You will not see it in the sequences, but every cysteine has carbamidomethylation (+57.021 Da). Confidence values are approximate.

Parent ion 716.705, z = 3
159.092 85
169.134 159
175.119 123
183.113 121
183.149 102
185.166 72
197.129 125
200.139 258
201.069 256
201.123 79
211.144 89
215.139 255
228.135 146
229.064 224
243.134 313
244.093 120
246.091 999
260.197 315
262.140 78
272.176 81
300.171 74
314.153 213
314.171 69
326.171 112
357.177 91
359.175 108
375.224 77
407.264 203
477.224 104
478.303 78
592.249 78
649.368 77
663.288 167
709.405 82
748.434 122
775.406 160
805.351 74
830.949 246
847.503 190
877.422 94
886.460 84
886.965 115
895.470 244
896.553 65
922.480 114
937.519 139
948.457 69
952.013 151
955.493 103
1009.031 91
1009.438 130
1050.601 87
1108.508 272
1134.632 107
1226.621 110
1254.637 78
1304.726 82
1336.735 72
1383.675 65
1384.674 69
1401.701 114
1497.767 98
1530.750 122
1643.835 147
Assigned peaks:
| m/z | ion |
|---|---|
| 260.197 | y2+ |
| 407.264 | y3+ |
| 478.303 | y4+ |
| 1304.726 | y11+ |
| 709.405 | y12++ |
| 830.949 | y14++ |
| 895.470 | y15++ |
| 952.013 | y16++ |
| 1009.031 | y17++ |
| 246.091 | b2+ |
| 359.175 | b3+ |
| 886.460 | y15-H2O++ |
| 886.965 | y15-NH3++ |
| 229.064 | b2-NH3+ |
| 314.171 | internal IEA |
| 357.177 | internal NIE |
Sequence: MNIENEIEAVREELAFLK, probability 99%
Theoretical neutral mass: 2147.0933 Da
Explained intensity: 35%
Bond coverage: 9 of 17
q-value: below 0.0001
Observed mass: 2147.093 Da
Order not fixed by the main ion series: N5-E6, E8-L14, L17-K18

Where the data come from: The origin of the sample is Dicentrarchus labrax. Sample details: material: liver; time: 85 days of feeding. The protease used was trypsin. Data acquired on Q Exactive.